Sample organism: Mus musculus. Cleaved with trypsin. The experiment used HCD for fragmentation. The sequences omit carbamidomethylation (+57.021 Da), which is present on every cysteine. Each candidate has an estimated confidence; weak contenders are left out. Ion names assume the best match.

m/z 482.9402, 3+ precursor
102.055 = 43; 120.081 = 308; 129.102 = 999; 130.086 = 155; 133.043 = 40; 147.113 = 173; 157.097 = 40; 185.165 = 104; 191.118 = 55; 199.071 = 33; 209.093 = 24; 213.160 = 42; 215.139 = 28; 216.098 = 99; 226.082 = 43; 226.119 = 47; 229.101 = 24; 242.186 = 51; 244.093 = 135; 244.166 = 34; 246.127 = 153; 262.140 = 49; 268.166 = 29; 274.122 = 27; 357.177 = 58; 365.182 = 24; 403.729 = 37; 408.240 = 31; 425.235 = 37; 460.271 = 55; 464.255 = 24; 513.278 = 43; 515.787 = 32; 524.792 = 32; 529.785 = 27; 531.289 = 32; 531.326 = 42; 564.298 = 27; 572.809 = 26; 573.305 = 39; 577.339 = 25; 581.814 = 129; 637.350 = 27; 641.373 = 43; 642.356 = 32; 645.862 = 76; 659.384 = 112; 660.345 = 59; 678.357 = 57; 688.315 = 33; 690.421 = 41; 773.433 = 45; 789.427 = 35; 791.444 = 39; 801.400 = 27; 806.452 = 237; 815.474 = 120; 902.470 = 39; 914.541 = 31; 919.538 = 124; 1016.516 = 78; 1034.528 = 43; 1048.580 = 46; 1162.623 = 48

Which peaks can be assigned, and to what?
147.113: y1 +K, 262.140: y2 +D, 531.326: y4 +RL, 659.384: y5 +Q, 806.452: y6 +F, 403.729: y6++, 919.538: y7 +L, 460.271: y7++, 1048.580: y8 +E, 524.792: y8++, 1162.623: y9 +N, 581.814: y9++, 645.862: y10++ +K, 157.097: b1 +[+43.0058]-L, 130.086: y1-NH3, 642.356: y5-NH3, 789.427: y6-NH3, 515.787: y8-H2O++, 572.809: y9-H2O++, 573.305: y9-NH3++, 637.350: y10-NH3++, 268.166: b2-NH3, 191.118: b3-H2O++, 129.102: a1, 216.098: int(NE-CO), 226.082: int(NE-H2O), 244.093: int(NE), 357.177: int(NEL), 513.278: int(QRLD), 102.055: E immonium, 120.081: F immonium

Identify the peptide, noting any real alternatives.
1) [+43.0058]-LKNELFQRLDK	fairly high

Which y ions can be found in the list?
y1, y2, y4, y5, y6, y7, y8, y9 and y10.

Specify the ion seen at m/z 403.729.
The signal at m/z 403.729 corresponds to y6++, namely the last 6 residues (FQRLDK), charge 2+.